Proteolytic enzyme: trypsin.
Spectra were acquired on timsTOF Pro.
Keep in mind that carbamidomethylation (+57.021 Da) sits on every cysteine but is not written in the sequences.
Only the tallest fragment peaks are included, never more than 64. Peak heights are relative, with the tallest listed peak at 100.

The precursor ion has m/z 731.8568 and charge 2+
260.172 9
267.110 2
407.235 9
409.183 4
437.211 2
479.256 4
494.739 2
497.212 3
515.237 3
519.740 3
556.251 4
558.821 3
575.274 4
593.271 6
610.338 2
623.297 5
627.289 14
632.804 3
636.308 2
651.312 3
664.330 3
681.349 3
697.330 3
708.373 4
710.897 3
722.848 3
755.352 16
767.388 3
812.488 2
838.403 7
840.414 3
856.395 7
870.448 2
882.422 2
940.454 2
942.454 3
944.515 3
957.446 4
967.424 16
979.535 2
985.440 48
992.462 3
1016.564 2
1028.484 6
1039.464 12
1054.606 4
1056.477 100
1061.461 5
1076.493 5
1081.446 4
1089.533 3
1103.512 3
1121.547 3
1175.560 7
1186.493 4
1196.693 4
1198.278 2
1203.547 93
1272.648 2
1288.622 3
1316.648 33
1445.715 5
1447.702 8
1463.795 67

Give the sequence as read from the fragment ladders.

Neutral mass 1461.699 Da (precursor m/z 731.8568, 2+).

Take a proton (1.007) as the start and read the b series from the N-terminus:
b 409.183: +408.176 = a gap that this step does not resolve
b 556.251: +147.068 = F
b 627.289: +71.038 = A
b 755.352: +128.063 = Q
b 856.395: +101.043 = T
b 985.440: +129.045 = E
b 1056.477: +71.037 = A
b 1203.547: +147.070 = F
b 1316.648: +113.101 = L/I
From the final b ion to the whole peptide (MH+ minus water): 128.05 = Q

These singly charged ions give only part of the sequence: [408.176 Da]FAQTEAFLQ. L = Leu or Ile.

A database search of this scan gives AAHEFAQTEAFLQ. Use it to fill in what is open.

Gap 408.176 -> AAHE (408.176)
Its calculated mass is 1461.689 Da, and the precursor gives 1461.699.

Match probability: 0.99
Fragment annotation:
b10 1056.477
b11 1203.547
b9 985.440
b12 1316.648
b7 755.352
b9-18 967.424
b6 627.289
b10-17 1039.464
y3 407.235
b8 856.395
b11-18(2+) 593.271
a10 1028.484
b4 409.183
a9 957.446
b5 556.251
precursor-18(2+) 722.848
b10-18(2+) 519.740
int HE 267.110